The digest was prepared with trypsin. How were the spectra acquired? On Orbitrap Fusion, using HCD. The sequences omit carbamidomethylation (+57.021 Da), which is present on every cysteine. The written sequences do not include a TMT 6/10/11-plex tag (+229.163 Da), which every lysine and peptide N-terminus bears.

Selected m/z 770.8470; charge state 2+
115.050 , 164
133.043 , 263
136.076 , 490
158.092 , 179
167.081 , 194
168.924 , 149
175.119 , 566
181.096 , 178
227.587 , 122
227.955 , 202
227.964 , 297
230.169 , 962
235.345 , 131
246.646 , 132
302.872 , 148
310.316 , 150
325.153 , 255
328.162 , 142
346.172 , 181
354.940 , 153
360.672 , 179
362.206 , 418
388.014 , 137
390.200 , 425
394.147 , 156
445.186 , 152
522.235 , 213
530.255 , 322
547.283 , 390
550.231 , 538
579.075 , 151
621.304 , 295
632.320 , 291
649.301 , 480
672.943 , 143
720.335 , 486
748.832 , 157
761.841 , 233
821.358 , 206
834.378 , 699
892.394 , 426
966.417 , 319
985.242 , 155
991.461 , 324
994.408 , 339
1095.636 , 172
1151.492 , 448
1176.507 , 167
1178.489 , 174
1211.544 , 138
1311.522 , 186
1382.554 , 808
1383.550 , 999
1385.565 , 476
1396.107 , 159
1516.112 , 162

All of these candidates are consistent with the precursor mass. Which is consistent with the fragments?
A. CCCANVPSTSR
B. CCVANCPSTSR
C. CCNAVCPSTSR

It is B, CCVANCPSTSR. Counting the matched b and y ions gives 8 for A, 13 for B and 9 for C.

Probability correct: 99%
Fragment matches:
133.043 C(cam) immonium
158.092 y1-NH3
175.119 y1
230.169 intact tag
346.172 y3-NH3
362.206 a1
390.200 b1
445.186 int CVAN
522.235 a2
530.255 y5-NH3
547.283 y5
550.231 b2
621.304 a3
649.301 b3
720.335 b4
761.841 p-H2O(2+)
821.358 y7
834.378 b5
892.394 y8
966.417 a6
991.461 y9
994.408 b6
1151.492 y10
1178.489 b8